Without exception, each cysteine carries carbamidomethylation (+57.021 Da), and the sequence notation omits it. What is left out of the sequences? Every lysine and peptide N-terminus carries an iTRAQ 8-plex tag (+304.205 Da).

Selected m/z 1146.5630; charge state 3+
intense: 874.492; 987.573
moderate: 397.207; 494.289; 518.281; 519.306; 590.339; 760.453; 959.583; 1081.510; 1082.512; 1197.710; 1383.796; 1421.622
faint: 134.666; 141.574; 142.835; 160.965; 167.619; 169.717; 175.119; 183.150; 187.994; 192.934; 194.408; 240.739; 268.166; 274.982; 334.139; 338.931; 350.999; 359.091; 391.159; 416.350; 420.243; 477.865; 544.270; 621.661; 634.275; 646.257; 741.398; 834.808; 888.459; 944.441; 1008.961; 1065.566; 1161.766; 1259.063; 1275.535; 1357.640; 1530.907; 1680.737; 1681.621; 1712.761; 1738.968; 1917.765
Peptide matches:
1) DVAGINLPLGEFINSGDFETTYM(ox)DETLR [highly likely]
Modified residues: oxidation on M23 | Mass error: +0.6 ppm | Intensity explained: 52% | Bonds covered: 10 of 27 | Source protein: Plastid lipid-associated protein/fibrillin conserved domain-containing protein (PTTT1_LOCUS54028, A0A8J9SJ76) | Residues: 246-273 | Organism: Phaeodactylum tricornutum | Neutral mass: 3436.667 Da
Fragment annotation:
y1: 175.12
internal-PLG: 268.17
internal-GEF: 334.14
internal-PLGE: 397.21
b1: 420.24
b2: 519.31
b3: 590.34
b5: 760.45
b6: 874.49
a7: 959.58
b7: 987.57
y9-64: 1081.51
b9: 1197.71
b11: 1383.80
y11: 1421.62

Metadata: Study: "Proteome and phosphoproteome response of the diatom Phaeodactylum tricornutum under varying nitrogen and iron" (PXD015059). The sample comes from Phaeodactylum tricornutum. The diatom Phaeodactylum tricornutum was grown under varying iron levels over a diel cycle, or under short-term nitrogen changes with different nitrogen sources. The proteome and phosphoproteome were profiled with iTRAQ labelling to find phosphorylation changes tied to nutrient status. Sample details: material: cells. Digestion: trypsin. Measured on LTQ Orbitrap Velos.